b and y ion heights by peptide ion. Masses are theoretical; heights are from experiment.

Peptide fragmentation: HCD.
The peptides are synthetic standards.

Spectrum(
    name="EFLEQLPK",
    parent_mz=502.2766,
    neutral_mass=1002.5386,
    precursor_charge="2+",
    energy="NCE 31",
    mz=[147.113, 244.166, 277.118, 357.250, 364.221, 390.202, 485.308, 614.351, 727.435, 874.503],
    intensity=[11.00, 100.00, 12.00, 23.00, 8.00, 2.00, 28.00, 70.02, 56.01, 3.00],
    ion=["y1", "y2", "b2", "y3", "y6 2+", "b3", "y4", "y5", "y6", "y7"]
)

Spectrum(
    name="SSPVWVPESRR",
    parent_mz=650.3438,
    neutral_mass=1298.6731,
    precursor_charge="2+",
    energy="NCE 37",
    mz=[175.071, 175.119, 272.124, 322.677, 331.220, 371.193, 372.212, 418.252, 465.251, 514.785, 547.295, 557.272, 563.312, 606.828, 644.347, 656.340, 743.416, 929.495, 1028.564, 1125.616],
    intensity=[6.00, 68.99, 24.00, 23.00, 3.00, 32.01, 10.00, 18.99, 20.00, 6.00, 3.00, 18.01, 75.98, 15.00, 100.00, 6.00, 28.00, 31.01, 7.00, 5.00],
    ion=["b2", "y1", "b3", "y5 2+", "y2", "b4", "y6 2+", "y3", "y7 2+", "y8 2+", "y4", "b5", "y9 2+", "y10 2+", "y5", "b6", "y6", "y7", "y8", "y9"]
)

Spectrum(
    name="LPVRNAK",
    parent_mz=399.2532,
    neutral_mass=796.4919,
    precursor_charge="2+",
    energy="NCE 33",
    mz=[147.113, 211.144, 218.150, 332.193, 342.711, 488.294, 580.357, 587.362, 651.394, 684.415],
    intensity=[11.00, 2.00, 2.00, 2.00, 100.00, 10.00, 2.00, 30.00, 3.00, 66.99],
    ion=["y1", "b2", "y2", "y3", "y6 2+", "y4", "b5", "y5", "b6", "y6"]
)

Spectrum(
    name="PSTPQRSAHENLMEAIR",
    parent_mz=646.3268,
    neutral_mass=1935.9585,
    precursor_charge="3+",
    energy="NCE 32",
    mz=[175.119, 185.092, 286.140, 359.240, 481.744, 488.283, 546.265, 556.779, 603.286, 619.323, 659.829, 732.407, 789.870, 825.421, 826.420, 846.450, 876.944, 920.460, 962.480, 975.493, 1270.621],
    intensity=[16.00, 20.00, 8.00, 12.00, 14.00, 10.00, 16.00, 10.00, 18.99, 30.00, 12.00, 14.00, 2.00, 17.00, 100.00, 32.01, 40.99, 77.98, 6.00, 25.00, 2.00],
    ion=["y1", "b2", "b3", "y3", "b9 2+", "y4", "b10 2+", "y9 2+", "b11 2+", "y5", "b12 2+", "y6", "b14 2+", "b8", "y14 2+", "y7", "y15 2+", "y16 2+", "b9", "y8", "y11"]
)